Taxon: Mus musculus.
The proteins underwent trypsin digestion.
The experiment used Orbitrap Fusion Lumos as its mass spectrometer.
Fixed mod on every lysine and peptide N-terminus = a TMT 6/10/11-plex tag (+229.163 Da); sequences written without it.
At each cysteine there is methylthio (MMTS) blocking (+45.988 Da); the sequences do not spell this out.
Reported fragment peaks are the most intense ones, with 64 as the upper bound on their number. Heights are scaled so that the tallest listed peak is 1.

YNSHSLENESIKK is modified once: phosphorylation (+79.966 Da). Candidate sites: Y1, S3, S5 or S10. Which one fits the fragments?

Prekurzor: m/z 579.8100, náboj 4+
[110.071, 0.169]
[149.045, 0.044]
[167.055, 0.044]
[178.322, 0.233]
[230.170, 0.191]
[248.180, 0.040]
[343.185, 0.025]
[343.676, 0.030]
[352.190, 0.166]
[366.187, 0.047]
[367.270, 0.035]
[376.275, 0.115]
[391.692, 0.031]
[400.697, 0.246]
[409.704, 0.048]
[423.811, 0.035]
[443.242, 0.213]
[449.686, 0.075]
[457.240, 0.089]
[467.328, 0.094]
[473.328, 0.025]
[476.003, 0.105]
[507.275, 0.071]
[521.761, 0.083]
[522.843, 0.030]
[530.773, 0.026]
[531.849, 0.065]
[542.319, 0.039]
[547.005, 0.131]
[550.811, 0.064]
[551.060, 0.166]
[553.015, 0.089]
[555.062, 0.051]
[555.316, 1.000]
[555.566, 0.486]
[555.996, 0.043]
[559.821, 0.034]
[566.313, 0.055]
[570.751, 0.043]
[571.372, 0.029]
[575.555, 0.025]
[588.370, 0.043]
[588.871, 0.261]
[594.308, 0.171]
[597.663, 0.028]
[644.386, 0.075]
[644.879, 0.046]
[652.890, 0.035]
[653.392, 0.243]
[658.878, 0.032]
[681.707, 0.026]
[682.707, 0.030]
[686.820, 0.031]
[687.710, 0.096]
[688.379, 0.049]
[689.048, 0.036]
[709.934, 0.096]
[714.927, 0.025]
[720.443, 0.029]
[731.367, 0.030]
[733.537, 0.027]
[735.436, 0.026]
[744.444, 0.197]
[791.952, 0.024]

S5 fits b_4 2+ at 366.187, b_3 at 594.308 and b_4 at 731.367; the alternative, S3, fails to. There is a fit between b_4 2+ at 366.187, b_2 at 507.275 and b_3 at 594.308 and S5, and none between b_4 2+ at 366.187, b_2 at 507.275 and b_3 at 594.308 and Y1. The modification must be on S5, not on S10, to fit y_6 2+ at 588.871, y_7 2+ at 653.392 and y_8 2+ at 709.934. The answer is S5, corresponding to YNSHS(+79.97)LENESIKK.

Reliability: 0.99
Explained peaks: 376.28 = y_1, 733.54 = y_2, 367.27 = y_2 2+, 423.81 = y_3 2+, 467.33 = y_4 2+, 531.85 = y_5 2+, 588.87 = y_6 2+, 653.39 = y_7 2+, 709.93 = y_8 2+, 507.28 = b_2, 594.31 = b_3, 731.37 = b_4, 366.19 = b_4 2+, 449.69 = b_5 2+, 570.75 = b_7 2+, 522.84 = y_5-H2O 2+, 644.39 = y_7-H2O 2+, 644.88 = y_7-NH3 2+, 744.44 = y_9-H3PO4 2+, 400.70 = b_5-H3PO4 2+, 457.24 = b_6-H3PO4 2+, 521.76 = b_7-H3PO4 2+, 686.82 = b_10-H3PO4 2+, 566.31 = a_3, 555.32 = precursor-H3PO4 4+, 575.56 = precursor-NH3 4+, 110.07 = immonium H, 230.17 = intact tag, 555.57 = precursor-H3PO4 4+ 13C